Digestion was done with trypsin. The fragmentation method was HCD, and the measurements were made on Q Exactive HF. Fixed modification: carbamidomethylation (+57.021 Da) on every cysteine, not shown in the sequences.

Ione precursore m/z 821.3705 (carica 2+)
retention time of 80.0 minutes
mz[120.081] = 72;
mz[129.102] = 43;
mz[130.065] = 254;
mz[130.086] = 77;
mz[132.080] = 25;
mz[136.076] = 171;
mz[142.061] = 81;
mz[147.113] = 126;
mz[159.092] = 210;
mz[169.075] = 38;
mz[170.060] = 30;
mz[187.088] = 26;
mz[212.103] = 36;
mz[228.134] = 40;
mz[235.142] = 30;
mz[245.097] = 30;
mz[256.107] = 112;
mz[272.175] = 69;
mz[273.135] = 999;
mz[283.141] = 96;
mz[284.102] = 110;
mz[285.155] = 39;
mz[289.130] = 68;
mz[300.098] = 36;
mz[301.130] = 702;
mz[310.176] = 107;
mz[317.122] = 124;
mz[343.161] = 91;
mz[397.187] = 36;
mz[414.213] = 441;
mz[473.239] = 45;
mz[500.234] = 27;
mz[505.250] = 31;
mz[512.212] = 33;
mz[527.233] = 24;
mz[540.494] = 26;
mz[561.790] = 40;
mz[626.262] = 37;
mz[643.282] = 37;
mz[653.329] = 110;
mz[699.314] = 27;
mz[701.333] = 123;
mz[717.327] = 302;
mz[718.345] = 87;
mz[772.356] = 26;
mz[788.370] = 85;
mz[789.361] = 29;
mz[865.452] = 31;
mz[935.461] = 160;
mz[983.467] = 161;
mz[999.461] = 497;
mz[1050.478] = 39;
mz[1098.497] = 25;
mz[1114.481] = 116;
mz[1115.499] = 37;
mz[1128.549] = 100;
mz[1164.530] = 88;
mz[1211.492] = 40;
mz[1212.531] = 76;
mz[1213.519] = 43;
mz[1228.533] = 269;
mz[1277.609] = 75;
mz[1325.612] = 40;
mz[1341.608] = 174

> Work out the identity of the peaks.
147.11 is y1+; 310.18 is y2+; 473.24 is y3+; 717.33 is y5+; 788.37 is y6+; 999.46 is y8+; 500.23 is y8++; 1114.48 is y9+; 1228.53 is y10+; 1341.61 is y11+; 301.13 is b2+; 414.21 is b3+; 643.28 is b5+; 129.10 is y1-H2O+; 130.09 is y1-NH3+; 653.33 is y5-CH4SO+; 935.46 is y8-CH4SO+; 1164.53 is y10-CH4SO+; 1211.49 is y10-NH3+; 1277.61 is y11-CH4SO+; 284.10 is b2-NH3+; 397.19 is b3-NH3+; 626.26 is b5-NH3+; 273.14 is a2+; 212.10 is internal PN; 228.13 is internal LN; 245.10 is internal PM(+15.99); 283.14 is internal PNA; 343.16 is internal LND; 136.08 is Imm-Y; 159.09 is Imm-W

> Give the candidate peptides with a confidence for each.
1) NWLNDPNAPM(+15.99)YYK (0.99)

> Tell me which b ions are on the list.
b2, b3 and b5.